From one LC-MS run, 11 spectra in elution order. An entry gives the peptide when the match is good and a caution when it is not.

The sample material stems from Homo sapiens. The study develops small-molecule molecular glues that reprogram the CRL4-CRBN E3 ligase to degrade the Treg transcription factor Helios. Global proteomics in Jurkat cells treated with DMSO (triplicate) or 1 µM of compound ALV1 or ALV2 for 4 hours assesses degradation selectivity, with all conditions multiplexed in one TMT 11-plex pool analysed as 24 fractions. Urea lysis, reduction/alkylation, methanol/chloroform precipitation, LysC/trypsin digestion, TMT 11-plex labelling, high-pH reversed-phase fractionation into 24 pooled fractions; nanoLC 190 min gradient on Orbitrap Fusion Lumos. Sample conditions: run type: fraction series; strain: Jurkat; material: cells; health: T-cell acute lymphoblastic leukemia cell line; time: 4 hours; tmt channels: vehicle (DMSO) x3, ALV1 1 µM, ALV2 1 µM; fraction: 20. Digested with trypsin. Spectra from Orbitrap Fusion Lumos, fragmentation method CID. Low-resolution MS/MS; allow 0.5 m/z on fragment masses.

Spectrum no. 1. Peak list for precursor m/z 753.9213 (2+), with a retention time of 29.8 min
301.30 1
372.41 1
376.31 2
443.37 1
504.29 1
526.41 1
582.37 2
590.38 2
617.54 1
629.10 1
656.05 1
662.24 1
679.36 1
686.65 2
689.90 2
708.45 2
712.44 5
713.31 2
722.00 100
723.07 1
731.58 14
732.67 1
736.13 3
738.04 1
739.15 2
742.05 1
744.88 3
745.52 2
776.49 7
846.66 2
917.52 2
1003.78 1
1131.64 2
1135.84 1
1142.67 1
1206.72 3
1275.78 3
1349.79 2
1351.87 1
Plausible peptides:
1) [TMT6plex]-AAAM[Oxidation]AN[Deamidated]NLQK[TMT6plex] (confident, 98%)
Mods: a TMT 6/10/11-plex tag on the N-terminus, oxidation on M4, deamidation on N6 and a TMT 6/10/11-plex tag on K10
Elemental formula: C58[13C]8H113N15[15N]2O20S
Bond coverage: 4 of 9
From protein: RNA-binding protein 39 (RBM39, Q14498)
Assignments: {"y1+": 376.31, "y3+": 617.54, "y4+": 731.58, "y9+": 1206.72, "b6+": 776.49, "b9+": 1131.64, "prec-H2O++": 744.88, "y4+ M+1": 732.67}

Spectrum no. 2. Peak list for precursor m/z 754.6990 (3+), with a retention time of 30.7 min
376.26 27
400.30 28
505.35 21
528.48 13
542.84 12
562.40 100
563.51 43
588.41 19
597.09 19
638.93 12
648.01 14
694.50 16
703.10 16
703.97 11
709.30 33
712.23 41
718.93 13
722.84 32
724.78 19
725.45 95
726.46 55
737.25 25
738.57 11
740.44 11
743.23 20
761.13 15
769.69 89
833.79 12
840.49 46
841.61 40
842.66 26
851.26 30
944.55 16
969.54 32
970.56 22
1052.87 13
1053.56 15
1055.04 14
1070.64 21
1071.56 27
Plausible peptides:
1) GIK[TMT6plex]TC[Carbamidomethyl]NC[Carbamidomethyl]ETEDYGEK[TMT6plex] (confident, 99%)
Mods: a TMT 6/10/11-plex tag on K3, carbamidomethylation on C5, carbamidomethylation on C7 and a TMT 6/10/11-plex tag on K15
Elemental formula: C88[13C]8H154N22[15N]2O34S2
Bond coverage: 9 of 14
From protein: Heterogeneous nuclear ribonucleoprotein U (HNRNPU, Q00839)
Assignments: {"y1+": 376.26, "y2+": 505.35, "y3+": 562.40, "y4+": 725.45, "y5+": 840.49, "y6+": 969.54, "y7+": 1070.64, "y10++": 737.25, "b3+": 528.48, "b8++": 597.09, "b10++": 712.23, "b11++": 769.69, "b12++": 851.26, "y7-NH3+": 1053.56, "b10-H2O++": 703.10, "y3+ M+1": 563.51, "y4+ M+1": 726.46, "y6+ M+1": 970.56}

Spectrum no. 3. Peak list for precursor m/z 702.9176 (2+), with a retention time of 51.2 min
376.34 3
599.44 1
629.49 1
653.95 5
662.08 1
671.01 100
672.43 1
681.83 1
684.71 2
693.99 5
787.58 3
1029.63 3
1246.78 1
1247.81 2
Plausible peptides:
1) [TMT6plex]-PSGQIM[Oxidation]AVK[TMT6plex] (possible, 60%)
2) none of these (possible, 40%)
Assignments: {"y1+": 376.34, "b4+": 599.44, "b8+": 1029.63, "prec-H2O++": 693.99}

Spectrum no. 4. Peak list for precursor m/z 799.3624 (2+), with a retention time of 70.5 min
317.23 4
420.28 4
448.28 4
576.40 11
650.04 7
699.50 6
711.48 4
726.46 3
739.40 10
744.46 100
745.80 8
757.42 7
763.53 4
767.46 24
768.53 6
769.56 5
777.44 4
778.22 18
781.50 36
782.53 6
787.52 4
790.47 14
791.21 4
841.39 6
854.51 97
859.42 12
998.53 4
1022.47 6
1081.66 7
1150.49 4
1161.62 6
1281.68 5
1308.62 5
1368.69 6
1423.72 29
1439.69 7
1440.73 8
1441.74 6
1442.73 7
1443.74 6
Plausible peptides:
1) [TMT6plex]-SMQYN[Deamidated]GSYFDR (confident, 99%)
Mods: a TMT 6/10/11-plex tag on the N-terminus and deamidation on N5
Elemental formula: C67[13C]4H101N16[15N]O23S
Bond coverage: 9 of 10
From protein: DNA fragmentation factor subunit beta (DFFB, O76075)
Assignments: {"y6+": 744.46, "y7+": 859.42, "y8+": 1022.47, "y9+": 1150.49, "y10+": 1281.68, "b1+": 317.23, "b2+": 448.28, "b3+": 576.40, "b4+": 739.40, "b5+": 854.51, "b7+": 998.53, "b8+": 1161.62, "b9+": 1308.62, "b10+": 1423.72, "y6-H2O+": 726.46, "y7-H2O+": 841.39, "a4+": 711.48, "prec-H2O++": 790.47}

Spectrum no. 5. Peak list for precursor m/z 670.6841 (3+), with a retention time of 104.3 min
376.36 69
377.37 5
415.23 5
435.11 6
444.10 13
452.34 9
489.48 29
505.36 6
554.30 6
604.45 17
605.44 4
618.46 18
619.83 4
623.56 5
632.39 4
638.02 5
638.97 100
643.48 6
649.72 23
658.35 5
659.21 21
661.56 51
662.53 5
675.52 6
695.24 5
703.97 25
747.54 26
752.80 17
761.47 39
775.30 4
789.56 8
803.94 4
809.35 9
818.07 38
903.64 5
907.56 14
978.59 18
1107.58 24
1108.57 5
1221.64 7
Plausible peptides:
1) [TMT6plex]-QFLEC[Carbamidomethyl]AQ[Deamidated]NQGDIK[TMT6plex] (confident, 98%)
Mods: a TMT 6/10/11-plex tag on the N-terminus, carbamidomethylation on C5, deamidation on Q7 and a TMT 6/10/11-plex tag on K13
Elemental formula: C81[13C]8H142N20[15N]2O28S
Bond coverage: 11 of 12
Assignments: {"y1+": 376.36, "y2+": 489.48, "y3+": 604.45, "y4+": 661.56, "y5+": 789.56, "y6+": 903.64, "y6++": 452.34, "y9++": 632.39, "b2+": 505.36, "b3+": 618.46, "b4+": 747.54, "b5+": 907.56, "b6+": 978.59, "b7+": 1107.58, "b7++": 554.30, "b8+": 1221.64, "b9++": 675.52, "b10++": 703.97, "b11++": 761.47, "b12++": 818.07, "y4-H2O+": 643.48, "y9-H2O++": 623.56, "y1+ M+1": 377.37, "y3+ M+1": 605.44, "y4+ M+1": 662.53, "b7+ M+1": 1108.57}

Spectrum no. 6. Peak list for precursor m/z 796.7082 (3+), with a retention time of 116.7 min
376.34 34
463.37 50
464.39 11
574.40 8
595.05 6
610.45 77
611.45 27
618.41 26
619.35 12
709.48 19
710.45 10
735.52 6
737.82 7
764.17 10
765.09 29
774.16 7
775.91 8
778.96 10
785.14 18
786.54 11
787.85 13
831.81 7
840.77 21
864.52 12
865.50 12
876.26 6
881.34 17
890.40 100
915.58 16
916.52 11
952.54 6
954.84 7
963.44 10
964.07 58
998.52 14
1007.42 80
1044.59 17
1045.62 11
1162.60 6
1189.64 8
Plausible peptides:
1) [TMT6plex]-WN[Deamidated]SPAEEGSSDC[Carbamidomethyl]EVFSK[TMT6plex] (probable, 95%)
Mods: a TMT 6/10/11-plex tag on the N-terminus, deamidation on N2, carbamidomethylation on C12 and a TMT 6/10/11-plex tag on K17
Elemental formula: C97[13C]8H156N22[15N]2O37S
Bond coverage: 11 of 16
From protein: Heat shock 70 kDa protein 4 (HSPA4, P34932)
Assignments: {"y1+": 376.34, "y2+": 463.37, "y3+": 610.45, "y4+": 709.48, "y6+": 998.52, "y11++": 737.82, "b3+": 618.41, "b5+": 786.54, "b6+": 915.58, "b7+": 1044.59, "b9++": 595.05, "b12++": 775.91, "b13++": 840.77, "b15++": 963.44, "b16++": 1007.42, "y2+ M+1": 464.39, "y3+ M+1": 611.45, "b3+ M+1": 619.35, "y4+ M+1": 710.45, "b6+ M+1": 916.52, "b7+ M+1": 1045.62}

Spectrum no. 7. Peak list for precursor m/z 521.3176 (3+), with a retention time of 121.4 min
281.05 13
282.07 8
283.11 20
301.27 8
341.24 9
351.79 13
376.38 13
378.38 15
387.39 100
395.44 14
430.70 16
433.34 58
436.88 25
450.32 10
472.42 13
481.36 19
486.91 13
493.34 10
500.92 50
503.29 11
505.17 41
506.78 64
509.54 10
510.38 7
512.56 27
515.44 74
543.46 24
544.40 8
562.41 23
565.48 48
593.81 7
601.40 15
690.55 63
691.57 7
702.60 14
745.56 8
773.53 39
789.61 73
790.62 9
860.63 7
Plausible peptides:
1) [TMT6plex]-TVIFVAT[Dehydrated]GEGK[TMT6plex] (possible, 45%)
2) [TMT6plex]-TVIFVATGE[Dehydrated]GK[TMT6plex] (unlikely, 25%)
3) none of these (unlikely, 30%)
Assignments for the first candidate: {"y1+": 376.38, "y2+": 433.34, "y3+": 562.41, "y5+": 702.60, "y5++": 351.79, "y6+": 773.53, "y6++": 387.39, "y7++": 436.88, "b3+": 543.46, "b4+": 690.55, "b5+": 789.61, "b5++": 395.44, "b6+": 860.63, "b7++": 472.42, "b8++": 500.92, "b9++": 565.48, "b10++": 593.81, "y4-H2O+": 601.40, "y4-H2O++": 301.27, "b4+ M+1": 691.57, "b5+ M+1": 790.62}

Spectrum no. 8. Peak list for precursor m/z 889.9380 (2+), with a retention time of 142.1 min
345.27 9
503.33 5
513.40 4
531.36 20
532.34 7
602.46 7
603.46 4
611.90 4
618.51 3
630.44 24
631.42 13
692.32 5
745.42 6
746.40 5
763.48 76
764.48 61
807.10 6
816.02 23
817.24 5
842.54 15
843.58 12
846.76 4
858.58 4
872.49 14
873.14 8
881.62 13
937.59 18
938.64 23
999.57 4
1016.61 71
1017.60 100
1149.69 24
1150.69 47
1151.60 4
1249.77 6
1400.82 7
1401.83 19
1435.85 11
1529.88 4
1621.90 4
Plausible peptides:
1) [TMT6plex]-NIDDESLPSSIQTM (likely, 75%)
2) none of these (unlikely, 25%)
Assignments: {"y7+": 763.48, "y13+": 1435.85, "b7+": 1016.61, "b11+": 1400.82, "y7-H2O+": 745.42, "y8-H2O+": 858.58, "b7-NH3+": 999.57}

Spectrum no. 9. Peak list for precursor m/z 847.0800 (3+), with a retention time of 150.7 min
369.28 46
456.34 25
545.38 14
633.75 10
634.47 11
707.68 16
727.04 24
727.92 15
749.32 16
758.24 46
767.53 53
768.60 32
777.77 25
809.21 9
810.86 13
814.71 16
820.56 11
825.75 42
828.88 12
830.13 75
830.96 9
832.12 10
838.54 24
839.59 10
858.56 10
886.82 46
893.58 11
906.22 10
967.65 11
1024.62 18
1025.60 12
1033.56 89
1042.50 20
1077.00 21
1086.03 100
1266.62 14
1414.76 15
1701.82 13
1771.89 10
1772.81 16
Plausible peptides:
1) [TMT6plex]-TDVSNFDEEFTGEAPTLSPPR selected as M+1 (likely, 65%)
2) [TMT6plex]-TDVSN[Deamidated]FDEEFTGEAPTLSPPR (unlikely, 25%)
From protein: Serine/threonine-protein kinase N1 (PKN1, Q16512)
Assignments for the first candidate: {"y3+": 369.28, "y4+": 456.34, "y7+": 767.53, "y8+": 838.54, "y9+": 967.65, "y10+": 1024.62, "b3+": 545.38, "b6+": 893.58, "b9+": 1266.62, "b10++": 707.68, "b11++": 758.24, "b14+": 1771.89, "b14++": 886.82, "y8-H2O+": 820.56, "y7+ M+1": 768.60, "y8+ M+1": 839.59, "y10+ M+1": 1025.60}

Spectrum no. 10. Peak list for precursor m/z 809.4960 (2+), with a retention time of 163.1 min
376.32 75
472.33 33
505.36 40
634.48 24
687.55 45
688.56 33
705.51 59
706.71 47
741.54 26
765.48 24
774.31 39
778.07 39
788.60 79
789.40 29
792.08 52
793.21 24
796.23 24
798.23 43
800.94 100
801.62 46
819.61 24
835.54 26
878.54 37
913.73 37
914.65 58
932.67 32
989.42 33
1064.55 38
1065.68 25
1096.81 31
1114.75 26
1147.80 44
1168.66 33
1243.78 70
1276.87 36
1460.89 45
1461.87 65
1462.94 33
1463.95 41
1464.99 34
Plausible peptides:
1) [TMT6plex]-LQSQ[Deamidated]LLSLEK[TMT6plex] (possible, 45%)
2) [TMT6plex]-LQ[Deamidated]SQLLSLEK[TMT6plex] (possible, 45%)
3) [TMT6plex]-LQ[Deamidated]SQLLSIEK[TMT6plex] (unlikely, 5%)
Assignments for the first candidate: {"y1+": 376.32, "y2+": 505.36, "y4+": 705.51, "y8+": 1147.80, "b4+": 687.55, "b6+": 913.73, "prec-H2O++": 800.94}

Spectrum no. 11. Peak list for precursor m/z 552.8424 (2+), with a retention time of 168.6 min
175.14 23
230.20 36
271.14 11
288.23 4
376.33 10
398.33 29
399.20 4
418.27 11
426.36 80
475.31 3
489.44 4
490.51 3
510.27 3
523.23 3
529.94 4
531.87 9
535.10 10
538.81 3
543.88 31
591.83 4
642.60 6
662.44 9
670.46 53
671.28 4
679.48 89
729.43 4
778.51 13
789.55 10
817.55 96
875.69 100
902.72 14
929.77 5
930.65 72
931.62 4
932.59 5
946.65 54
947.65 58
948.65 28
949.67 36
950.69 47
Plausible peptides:
1) [TMT6plex]-PVPFFLR (confident, 99%)
Mods: a TMT 6/10/11-plex tag on the N-terminus
Elemental formula: C53[13C]4H86N11[15N]O10
Bond coverage: 5 of 6
From protein: Large ribosomal subunit protein uL15m (MRPL15, Q9P015)
Assignments: {"y1+": 175.14, "y2+": 288.23, "y5+": 679.48, "y6+": 778.51, "b2+": 426.36, "b4+": 670.46, "b5+": 817.55, "b6+": 930.65, "y2-NH3+": 271.14, "y3-NH3+": 418.27, "y5-NH3+": 662.44, "a2+": 398.33, "a5+": 789.55, "a6+": 902.72, "prec-H2O++": 543.88, "b4+ M+1": 671.28, "b6+ M+1": 931.62}